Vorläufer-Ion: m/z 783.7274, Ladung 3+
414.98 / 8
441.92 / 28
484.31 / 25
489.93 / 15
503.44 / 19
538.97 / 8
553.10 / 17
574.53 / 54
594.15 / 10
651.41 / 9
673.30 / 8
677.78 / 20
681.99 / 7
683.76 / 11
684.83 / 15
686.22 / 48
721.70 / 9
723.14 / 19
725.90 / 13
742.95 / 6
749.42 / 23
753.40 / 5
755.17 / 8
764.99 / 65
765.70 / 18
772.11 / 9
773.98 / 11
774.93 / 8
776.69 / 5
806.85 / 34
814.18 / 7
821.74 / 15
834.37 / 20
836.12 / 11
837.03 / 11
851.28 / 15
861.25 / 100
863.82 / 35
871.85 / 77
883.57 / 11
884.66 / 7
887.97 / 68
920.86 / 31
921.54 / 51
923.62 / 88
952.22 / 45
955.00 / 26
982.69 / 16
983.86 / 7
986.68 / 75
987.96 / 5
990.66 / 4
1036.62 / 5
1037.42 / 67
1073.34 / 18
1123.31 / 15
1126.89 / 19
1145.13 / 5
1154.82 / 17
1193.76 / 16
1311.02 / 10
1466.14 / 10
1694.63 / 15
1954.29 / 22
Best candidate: DLLTDYDFPGDDVPVIAGSALR (very likely)
Modifications: none
Precursor error: +2.9 ppm
Explained intensity: 18%
Cleavages seen: 7 of 21
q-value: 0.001
From protein: Elongation factor Tu (tuf, A0A2T5IP87)
Neutral mass: 2348.160 Da
Fragment annotation:
923.62 b17^2
574.53 y6
952.22 b18^2
503.44 y5
982.69 y10
683.76 y14^2
836.12 b7
883.57 y9
884.66 y9 isotope
983.86 y10 isotope

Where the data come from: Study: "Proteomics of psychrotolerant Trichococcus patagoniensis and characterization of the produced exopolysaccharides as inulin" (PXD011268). Biological source: Trichococcus patagoniensis. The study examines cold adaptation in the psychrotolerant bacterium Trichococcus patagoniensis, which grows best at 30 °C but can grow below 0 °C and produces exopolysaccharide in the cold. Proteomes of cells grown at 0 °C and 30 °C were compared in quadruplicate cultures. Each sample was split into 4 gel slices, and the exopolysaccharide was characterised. Sample conditions: strain: DSM 18806T; material: cells; treatment: growth at 30 °C; extract: French press lysate, in-gel tryptic digest; fraction: gel slice d. Proteins were subjected to digestion with trypsin. The instrument in this experiment was LTQ Orbitrap; ions were fragmented by CID. Low-resolution MS/MS; allow 0.5 m/z on fragment masses.